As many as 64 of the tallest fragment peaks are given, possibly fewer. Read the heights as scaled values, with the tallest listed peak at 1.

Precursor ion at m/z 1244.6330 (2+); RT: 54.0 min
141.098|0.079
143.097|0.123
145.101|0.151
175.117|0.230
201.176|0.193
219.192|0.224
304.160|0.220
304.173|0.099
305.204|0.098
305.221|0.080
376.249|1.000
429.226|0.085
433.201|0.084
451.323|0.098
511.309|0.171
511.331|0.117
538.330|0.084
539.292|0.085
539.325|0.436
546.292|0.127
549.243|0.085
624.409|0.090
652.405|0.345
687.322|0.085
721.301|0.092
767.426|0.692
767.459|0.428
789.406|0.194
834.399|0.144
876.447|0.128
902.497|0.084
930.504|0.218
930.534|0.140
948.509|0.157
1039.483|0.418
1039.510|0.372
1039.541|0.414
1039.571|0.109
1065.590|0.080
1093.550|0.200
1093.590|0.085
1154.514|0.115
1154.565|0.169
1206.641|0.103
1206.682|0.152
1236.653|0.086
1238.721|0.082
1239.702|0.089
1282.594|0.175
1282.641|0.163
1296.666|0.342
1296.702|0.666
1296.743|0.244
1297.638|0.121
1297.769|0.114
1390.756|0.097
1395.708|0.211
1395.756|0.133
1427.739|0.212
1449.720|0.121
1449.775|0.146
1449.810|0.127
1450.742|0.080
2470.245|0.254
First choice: [+304.2054]-AYLDYYLQDYSGWLEER (confidence 99%)
Modified residues: an iTRAQ 8-plex tag on the N-terminus
Molecular formula: C109[13C]7H162N25[15N]O35
Calculated mass: 2487.1901 Da
Intensity explained: 36%
Cleavages seen: 12 of 16
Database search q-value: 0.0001
Stretches of unproven order: Y2-L3, Y10-W13
Peak identities: 175.117 (y1), 304.160 (y2), 433.201 (y3), 546.292 (y4), 1039.483 (y8), 1154.514 (y9), 1282.594 (y10), 376.249 (b1), 652.405 (b3), 767.426 (b4), 930.504 (b5), 1093.550 (b6), 1206.641 (b7), 1449.720 (b9), 511.309 (a2), 624.409 (a3), 902.497 (a5)

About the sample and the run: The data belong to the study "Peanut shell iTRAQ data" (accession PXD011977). Source species: Arachis hypogaea. Sample details: run type: fraction series; material: shell; extract: high-pH reversed-phase peptide fraction; itraq channels: mixed treatment conditions. The enzyme used for digestion was trypsin. Instrument | TripleTOF 5600.